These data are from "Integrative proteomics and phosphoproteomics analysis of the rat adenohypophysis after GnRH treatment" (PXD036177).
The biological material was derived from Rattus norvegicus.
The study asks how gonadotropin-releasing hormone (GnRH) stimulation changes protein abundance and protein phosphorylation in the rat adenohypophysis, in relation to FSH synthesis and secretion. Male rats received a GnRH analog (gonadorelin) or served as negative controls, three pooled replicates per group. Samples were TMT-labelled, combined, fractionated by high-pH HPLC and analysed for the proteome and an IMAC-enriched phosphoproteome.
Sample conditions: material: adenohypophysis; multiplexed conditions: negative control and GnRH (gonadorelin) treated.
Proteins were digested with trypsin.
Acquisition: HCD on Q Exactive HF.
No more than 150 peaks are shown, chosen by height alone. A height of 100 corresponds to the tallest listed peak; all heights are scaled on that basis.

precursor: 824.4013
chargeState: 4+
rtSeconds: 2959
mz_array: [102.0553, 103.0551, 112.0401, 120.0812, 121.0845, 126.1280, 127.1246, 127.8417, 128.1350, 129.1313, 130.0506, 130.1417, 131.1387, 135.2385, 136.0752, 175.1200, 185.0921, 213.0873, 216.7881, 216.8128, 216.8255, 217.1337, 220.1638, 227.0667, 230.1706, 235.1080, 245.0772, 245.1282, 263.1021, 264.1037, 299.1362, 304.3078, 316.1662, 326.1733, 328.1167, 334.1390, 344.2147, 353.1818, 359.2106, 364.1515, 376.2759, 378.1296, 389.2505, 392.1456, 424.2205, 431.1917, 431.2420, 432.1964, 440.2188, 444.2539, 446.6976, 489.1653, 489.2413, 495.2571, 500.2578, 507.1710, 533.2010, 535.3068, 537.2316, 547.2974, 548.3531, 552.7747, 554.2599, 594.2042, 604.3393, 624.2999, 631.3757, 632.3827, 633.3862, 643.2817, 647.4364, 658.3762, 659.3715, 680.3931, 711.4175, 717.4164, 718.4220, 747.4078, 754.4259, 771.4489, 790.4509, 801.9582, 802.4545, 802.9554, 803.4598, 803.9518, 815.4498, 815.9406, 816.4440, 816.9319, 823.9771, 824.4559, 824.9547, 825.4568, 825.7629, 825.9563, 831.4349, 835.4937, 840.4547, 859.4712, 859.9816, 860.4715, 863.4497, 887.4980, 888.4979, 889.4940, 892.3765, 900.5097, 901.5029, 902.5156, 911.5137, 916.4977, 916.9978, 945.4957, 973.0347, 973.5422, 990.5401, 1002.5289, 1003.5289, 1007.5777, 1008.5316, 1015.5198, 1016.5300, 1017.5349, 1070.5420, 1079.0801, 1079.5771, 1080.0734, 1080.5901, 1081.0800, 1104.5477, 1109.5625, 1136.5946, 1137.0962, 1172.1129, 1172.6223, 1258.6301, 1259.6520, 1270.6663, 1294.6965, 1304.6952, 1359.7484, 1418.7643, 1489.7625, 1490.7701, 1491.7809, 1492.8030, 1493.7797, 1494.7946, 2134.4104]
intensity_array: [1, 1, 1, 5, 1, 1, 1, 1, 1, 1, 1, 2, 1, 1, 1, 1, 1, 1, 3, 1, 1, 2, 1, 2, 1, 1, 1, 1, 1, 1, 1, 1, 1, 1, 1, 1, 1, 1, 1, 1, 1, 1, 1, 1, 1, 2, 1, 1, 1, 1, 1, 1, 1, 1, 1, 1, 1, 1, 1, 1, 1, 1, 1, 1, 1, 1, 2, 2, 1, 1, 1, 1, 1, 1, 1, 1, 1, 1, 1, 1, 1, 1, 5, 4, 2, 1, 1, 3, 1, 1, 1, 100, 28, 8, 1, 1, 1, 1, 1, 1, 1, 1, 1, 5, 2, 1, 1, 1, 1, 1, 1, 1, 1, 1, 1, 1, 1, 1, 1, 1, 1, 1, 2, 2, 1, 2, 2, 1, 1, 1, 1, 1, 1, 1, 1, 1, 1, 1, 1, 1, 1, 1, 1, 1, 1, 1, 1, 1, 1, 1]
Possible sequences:
1. (ac)-SDFDSNPFADPDLNNPFK(tmt)DPSVTQVTR [very high, 99%]
Formula: C142[13C]4H217N36[15N]O50
Calculated monoisotopic mass: 3293.5680 Da
Error: +2.5 ppm
Cleavages seen: 17 of 26
Precursor neutral mass: 3293.576 Da
Residues the ladder does not order: S1-D2, N6-F8, P11-D12, P16-F17, S21-V22, T23-T26
Ion assignments:
m/z 102.06: a(1)
m/z 120.08: F immonium
m/z 121.08: F immonium isotope
m/z 126.13: reporter
m/z 127.12: reporter
m/z 128.14: reporter
m/z 129.13: reporter
m/z 130.14: reporter
m/z 131.14: reporter
m/z 175.12: y(1)
m/z 227.07: b(2)-H2O
m/z 230.17: cleaved tag
m/z 245.08: b(2)
m/z 299.14: int(SNP)
m/z 316.17: int(PFA)
m/z 326.17: int(PDL)
m/z 328.12: int(DPD)
m/z 334.14: int(FAD)
m/z 364.15: a(3)
m/z 378.13: int(DFD)
m/z 392.15: b(3)
m/z 431.19: int(PFAD)
m/z 432.20: int(PFAD) isotope
m/z 444.25: y(8)^2+
m/z 489.17: b(4)-H2O
m/z 507.17: b(4)
m/z 535.31: y(12)^3+
m/z 554.26: int(PDLNN)
m/z 594.20: b(5)
m/z 604.34: y(5)
m/z 680.39: y(10)^2+
m/z 717.42: int(PFK(tmt)D)
m/z 718.42: int(PFK(tmt)D) isotope
m/z 790.45: y(7)
m/z 802.45: y(12)^2+
m/z 802.96: y(12)^2+ isotope
m/z 803.46: y(12)^2+ 2nd isotope
m/z 859.47: y(13)^2+
m/z 887.50: y(8)
m/z 888.50: y(8) isotope
m/z 889.49: y(8) 2nd isotope
m/z 901.50: int(PFK(tmt)DPS)
m/z 916.50: y(14)^2+
m/z 917.00: y(14)^2+ isotope
m/z 973.03: y(15)^2+
m/z 973.54: y(15)^2+ isotope
m/z 1002.53: y(9)
m/z 1003.53: y(9) isotope
m/z 1079.08: y(17)^2+
m/z 1079.58: y(17)^2+ isotope
m/z 1080.07: y(17)^2+ 2nd isotope
m/z 1136.59: y(18)^2+
m/z 1137.10: y(18)^2+ isotope
m/z 1172.11: y(19)^2+
m/z 1172.62: y(19)^2+ isotope